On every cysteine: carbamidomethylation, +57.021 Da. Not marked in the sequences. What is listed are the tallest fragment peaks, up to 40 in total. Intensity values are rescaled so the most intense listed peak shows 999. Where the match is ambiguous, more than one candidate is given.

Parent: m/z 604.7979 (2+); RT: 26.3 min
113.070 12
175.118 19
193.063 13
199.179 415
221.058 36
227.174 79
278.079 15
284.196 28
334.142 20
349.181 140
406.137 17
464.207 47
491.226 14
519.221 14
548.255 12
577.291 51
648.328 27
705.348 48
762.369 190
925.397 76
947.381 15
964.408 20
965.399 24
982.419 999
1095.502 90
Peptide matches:
1. IIGM(+31.99)GGALDSSR	0.90
Elemental formula: C48H85N15O19S
Theoretical neutral mass: 1207.5867 Da
Bonds covered: 10 of 11
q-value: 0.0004
Protein match: Malate dehydrogenase (mdh, A5FHP3)
Species: Flavobacterium johnsoniae
Neutral mass: 1207.581 Da
Annotation: 175.118 -> y1, 193.063 -> GM(+31.99)-CO internal, 199.179 -> a2, 221.058 -> GM(+31.99) internal, 227.174 -> b2, 278.079 -> GM(+31.99)G internal, 284.196 -> b3, 334.142 -> IGM(+31.99) internal, 349.181 -> y3, 464.207 -> y4, 548.255 -> y11++, 577.291 -> y5, 648.328 -> y6, 705.348 -> y7, 762.369 -> y8, 925.397 -> y9, 964.408 -> y10-H2O, 965.399 -> y10-NH3, 982.419 -> y10, 1095.502 -> y11

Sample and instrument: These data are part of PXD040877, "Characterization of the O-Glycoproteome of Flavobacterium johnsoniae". The sample was obtained from Flavobacterium johnsoniae UW101. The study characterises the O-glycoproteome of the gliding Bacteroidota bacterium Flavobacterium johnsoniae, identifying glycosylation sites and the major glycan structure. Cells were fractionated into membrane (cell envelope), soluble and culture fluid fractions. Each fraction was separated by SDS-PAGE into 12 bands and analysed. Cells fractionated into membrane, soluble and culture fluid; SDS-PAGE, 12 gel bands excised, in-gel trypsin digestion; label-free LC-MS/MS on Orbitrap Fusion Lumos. Experimental condition: strain: UW101; material: soluble fraction; extract: SDS-PAGE gel bands, trypsin digest. Digestion protease: trypsin. Mass spectrometer used: Orbitrap Fusion Lumos.